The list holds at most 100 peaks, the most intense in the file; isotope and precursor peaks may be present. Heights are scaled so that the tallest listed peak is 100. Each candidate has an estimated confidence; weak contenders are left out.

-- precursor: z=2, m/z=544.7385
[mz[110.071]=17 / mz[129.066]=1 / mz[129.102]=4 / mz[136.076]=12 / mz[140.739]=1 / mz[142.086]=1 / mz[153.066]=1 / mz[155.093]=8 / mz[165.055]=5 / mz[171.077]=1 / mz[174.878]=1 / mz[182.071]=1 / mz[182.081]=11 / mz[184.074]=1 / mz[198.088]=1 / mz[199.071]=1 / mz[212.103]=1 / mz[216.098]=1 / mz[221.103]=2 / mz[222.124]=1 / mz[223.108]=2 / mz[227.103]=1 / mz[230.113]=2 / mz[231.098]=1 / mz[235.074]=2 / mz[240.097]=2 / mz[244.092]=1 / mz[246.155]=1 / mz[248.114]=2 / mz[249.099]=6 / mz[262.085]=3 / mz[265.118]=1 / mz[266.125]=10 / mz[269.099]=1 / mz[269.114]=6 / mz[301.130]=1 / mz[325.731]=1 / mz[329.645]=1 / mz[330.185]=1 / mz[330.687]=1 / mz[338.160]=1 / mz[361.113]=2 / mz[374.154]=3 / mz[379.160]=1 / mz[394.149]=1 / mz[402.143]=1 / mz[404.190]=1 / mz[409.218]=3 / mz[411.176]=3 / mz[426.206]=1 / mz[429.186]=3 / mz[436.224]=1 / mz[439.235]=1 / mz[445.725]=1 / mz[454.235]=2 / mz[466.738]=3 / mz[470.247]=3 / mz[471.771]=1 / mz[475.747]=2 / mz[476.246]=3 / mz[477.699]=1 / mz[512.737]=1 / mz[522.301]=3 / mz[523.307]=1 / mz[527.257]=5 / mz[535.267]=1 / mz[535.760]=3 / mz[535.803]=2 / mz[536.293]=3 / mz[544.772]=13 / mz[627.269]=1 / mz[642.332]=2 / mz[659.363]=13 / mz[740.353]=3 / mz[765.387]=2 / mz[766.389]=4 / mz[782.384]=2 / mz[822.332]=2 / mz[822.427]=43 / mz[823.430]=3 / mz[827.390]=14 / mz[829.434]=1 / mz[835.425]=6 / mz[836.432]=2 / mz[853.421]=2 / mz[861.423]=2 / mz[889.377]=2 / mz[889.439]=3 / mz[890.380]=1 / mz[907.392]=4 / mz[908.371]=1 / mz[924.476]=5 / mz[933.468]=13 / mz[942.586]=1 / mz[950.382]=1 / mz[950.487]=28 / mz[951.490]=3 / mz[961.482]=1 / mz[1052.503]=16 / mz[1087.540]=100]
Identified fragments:
ion	m/z
y1 +Y	182.081
y2 +S	269.114
y5 +RDS	627.269
y6 +L	740.353
y7 +S	827.390
b2 +NM(+15.99)	262.085
b8	907.392
b2-CH4SO	198.088
b8-H2O	889.377
parent-CH4SO(2+)	512.737
immonium Y	136.076
b8-H2O isotope	890.380
Candidates: {"NM(+15.99)SLRDSSY": "90%"}
Chemical formula: C43H69N13O18S | Calculated mass: 1087.4604 Da | Error: +1.9 ppm | Share of listed intensity explained: 13% | Precursor neutral mass: 1087.462 Da | Residues whose order the peaks leave open: N1-M2, R5-S7
Probably mixed in: HQYHIRAY, 2+, precursor 544.28. Ions: b2 266.125, y3 409.218, b3 429.186, y4 522.301, y5 659.363, y6 822.427, b6 835.425, y7 950.487

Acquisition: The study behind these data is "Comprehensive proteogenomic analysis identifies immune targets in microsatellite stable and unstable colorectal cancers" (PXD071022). Sample organism: Homo sapiens. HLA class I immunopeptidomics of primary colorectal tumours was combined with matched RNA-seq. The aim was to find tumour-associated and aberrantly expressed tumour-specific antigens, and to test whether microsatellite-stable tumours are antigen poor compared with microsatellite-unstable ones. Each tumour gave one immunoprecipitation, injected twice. Sample details: material: primary tumor tissue (colon); clinical group: colorectal adenocarcinoma; extract: HLA class I peptides (W6/32 immunoprecipitation). The peptides went into the measurement without being digested by a protease. The instrument in this experiment was Orbitrap Ascend.